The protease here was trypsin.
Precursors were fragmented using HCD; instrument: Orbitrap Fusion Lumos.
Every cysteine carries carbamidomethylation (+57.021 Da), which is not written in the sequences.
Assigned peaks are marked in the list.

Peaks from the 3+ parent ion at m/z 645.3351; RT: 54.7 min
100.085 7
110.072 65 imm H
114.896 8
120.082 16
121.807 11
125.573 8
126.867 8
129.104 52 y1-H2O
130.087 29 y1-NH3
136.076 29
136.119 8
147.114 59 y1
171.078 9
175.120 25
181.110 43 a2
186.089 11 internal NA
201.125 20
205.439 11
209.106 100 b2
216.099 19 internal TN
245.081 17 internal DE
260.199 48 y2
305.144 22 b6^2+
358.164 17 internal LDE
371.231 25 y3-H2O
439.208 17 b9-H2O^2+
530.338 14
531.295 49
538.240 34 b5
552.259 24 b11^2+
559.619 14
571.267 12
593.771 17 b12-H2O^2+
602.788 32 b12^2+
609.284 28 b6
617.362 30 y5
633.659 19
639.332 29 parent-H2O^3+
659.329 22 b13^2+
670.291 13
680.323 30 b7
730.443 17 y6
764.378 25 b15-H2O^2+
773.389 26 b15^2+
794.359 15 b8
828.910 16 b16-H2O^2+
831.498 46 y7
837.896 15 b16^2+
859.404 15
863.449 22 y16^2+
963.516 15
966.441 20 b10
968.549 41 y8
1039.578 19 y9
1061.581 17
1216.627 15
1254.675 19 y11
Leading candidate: HATNNAANTAHTLLDELK 0.99
PTMs: none | Share of listed intensity explained: 75% | Bond coverage: 13 of 17 | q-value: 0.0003 | Precursor neutral mass: 1932.983 Da | Order not fixed by the main ion series: H1-A2, T3-N5, L14-D15